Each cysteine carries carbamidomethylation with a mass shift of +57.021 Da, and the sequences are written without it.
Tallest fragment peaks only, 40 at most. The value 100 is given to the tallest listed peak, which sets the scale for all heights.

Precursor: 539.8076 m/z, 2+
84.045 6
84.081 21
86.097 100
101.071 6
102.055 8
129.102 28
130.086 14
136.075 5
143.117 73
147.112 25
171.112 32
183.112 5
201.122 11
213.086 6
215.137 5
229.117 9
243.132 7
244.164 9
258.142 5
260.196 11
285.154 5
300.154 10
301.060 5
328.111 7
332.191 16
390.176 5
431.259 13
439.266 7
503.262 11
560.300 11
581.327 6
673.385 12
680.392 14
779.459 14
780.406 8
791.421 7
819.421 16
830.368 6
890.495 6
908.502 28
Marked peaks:
- 147.112: y1 +K
- 260.196: y2 +L
- 581.327: y5 +VAE[+21.9819]
- 680.392: y6 +V
- 779.459: y7 +V
- 908.502: y8 +E
- 171.112: b2 +AV
- 300.154: b3 +E
- 819.421: b8
- 129.102: y1-18
- 130.086: y1-17
- 890.495: y8-18
- 143.117: a2
- 791.421: a8
- 201.122: internal VE-28
- 229.117: internal VE
- 84.045: imm E-18
- 84.081: imm K-17
- 86.097: imm L/I
- 102.055: imm E
Top candidate: AVEVVVAELK with a sodium ion in place of a proton (+21.982 Da) (unlocalised) [highly likely]
Protein: Chaperonin GroEL (groEL, A0A0K2G9S5)
Protein positions: 122-131
Species: Nitrospira moscoviensis

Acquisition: This one is from Nitrospira moscoviensis. Experimental condition: run type: fraction series; strain: M-1; genome: NZ_CP011801.1; material: cells; medium: NOB mineral salts medium with nitrite; setting: membrane bioreactor, steady state; extract: soluble protein fraction, high pH reversed-phase fractionated; fraction: high pH fraction 3. enzyme=trypsin. The spectra were recorded on Q Exactive.